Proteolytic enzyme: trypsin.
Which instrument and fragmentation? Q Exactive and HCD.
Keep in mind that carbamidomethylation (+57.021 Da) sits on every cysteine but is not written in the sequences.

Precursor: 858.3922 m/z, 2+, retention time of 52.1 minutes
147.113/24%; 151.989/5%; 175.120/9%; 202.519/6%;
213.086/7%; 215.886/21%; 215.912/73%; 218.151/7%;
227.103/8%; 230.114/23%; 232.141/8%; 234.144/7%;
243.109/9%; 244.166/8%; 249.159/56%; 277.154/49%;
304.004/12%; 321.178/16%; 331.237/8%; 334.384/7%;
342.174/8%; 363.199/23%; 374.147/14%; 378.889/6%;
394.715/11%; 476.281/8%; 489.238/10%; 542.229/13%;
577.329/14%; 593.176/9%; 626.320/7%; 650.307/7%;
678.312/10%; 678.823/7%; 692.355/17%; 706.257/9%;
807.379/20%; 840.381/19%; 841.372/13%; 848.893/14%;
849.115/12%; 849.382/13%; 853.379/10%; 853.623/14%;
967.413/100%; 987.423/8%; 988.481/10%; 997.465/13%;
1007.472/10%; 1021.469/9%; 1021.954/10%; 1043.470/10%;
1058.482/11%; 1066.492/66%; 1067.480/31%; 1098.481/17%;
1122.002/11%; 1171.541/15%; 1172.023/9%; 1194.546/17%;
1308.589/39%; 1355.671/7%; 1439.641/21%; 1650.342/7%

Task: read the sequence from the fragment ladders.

The precursor ion at m/z 858.3922 carries charge 2+, so its neutral mass is 1714.770 Da.

y ions read from the C-terminal end; the starting point is water plus a proton (19.018):
y1 175.120: +156.102 = R
y3 363.199: +188.079 = maybe G + M, or S + T; order not shown
y4 476.281: +113.082 = L/I
y5 577.329: +101.048 = T
y6 692.355: +115.026 = D
y7 807.379: +115.024 = D
y8 967.413: +160.034 = C(+57.02)
y9 1066.492: +99.079 = V
y10 1194.546: +128.054 = Q
y11 1308.589: +114.043 = N
y12 1439.641: +131.052 = M
Last y ion to whole peptide (MH+): 276.14 = maybe L/I + Y; order not shown

The b ladder begins at 1.007 (a proton) and is read from the N-terminus:
b2 277.154: +276.147 = maybe L/I + Y; order not shown
b(n) 650.307: +373.153 = an open gap

Result: (276.147 Da)MNQVCDDTL(188.079 Da)R, incomplete where a mass is shown. I and L are not distinguished.

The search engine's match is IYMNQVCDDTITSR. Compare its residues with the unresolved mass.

- IY: calculated 276.147, observed 276.147
- TS: calculated 188.080, observed 188.079
The peptide's calculated mass is 1714.765 Da.

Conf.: 99%
Ion assignments: 967.41 = y8, 1066.49 = y9, 249.16 = a2, 277.15 = b2, 1308.59 = y11, 363.20 = y3, 1439.64 = y12, 807.38 = y7, 1194.55 = y10, 692.36 = y6, 374.15 = int(MNQ), 577.33 = y5, 849.38 = prec-H2O 2+, 243.11 = int(NQ), 175.12 = y1, 476.28 = y4, 650.31 = b5